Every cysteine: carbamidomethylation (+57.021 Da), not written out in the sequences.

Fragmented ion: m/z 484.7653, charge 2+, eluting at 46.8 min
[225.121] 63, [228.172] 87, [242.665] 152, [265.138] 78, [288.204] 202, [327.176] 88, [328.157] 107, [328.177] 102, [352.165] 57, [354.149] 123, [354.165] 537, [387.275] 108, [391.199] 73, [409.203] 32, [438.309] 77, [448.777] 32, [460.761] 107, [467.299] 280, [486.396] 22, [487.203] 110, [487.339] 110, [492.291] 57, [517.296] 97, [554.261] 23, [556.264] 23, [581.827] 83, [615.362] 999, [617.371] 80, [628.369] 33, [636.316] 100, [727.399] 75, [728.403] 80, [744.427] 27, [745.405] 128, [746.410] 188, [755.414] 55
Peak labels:
288.204  y2
387.275  y3
242.665  y4²⁺
615.362  y5
225.121  b2
354.165  b3
467.299  y4-NH3
Best hit: [Gln->pyro-Glu]-QLEMPVIR
Est. probability: 0.99
Other contenders: nothing close
Elemental formula: C43H73N11O12S
Error: -0.0 ppm
Explained intensity: 51%
Bond coverage: 5 of 7
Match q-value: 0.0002
From protein: NADH-quinone oxidoreductase chain E (nuoE, A0A0H3C808)
Organism: Caulobacter vibrioides
Measured neutral mass: 967.516 Da

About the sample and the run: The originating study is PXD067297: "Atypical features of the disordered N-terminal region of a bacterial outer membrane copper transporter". The biological material was derived from Caulobacter vibrioides NA1000. Sample details: strain: NA1000; medium: PYE. Peptides were generated by digestion with trypsin. Acquisition instrument: timsTOF Pro.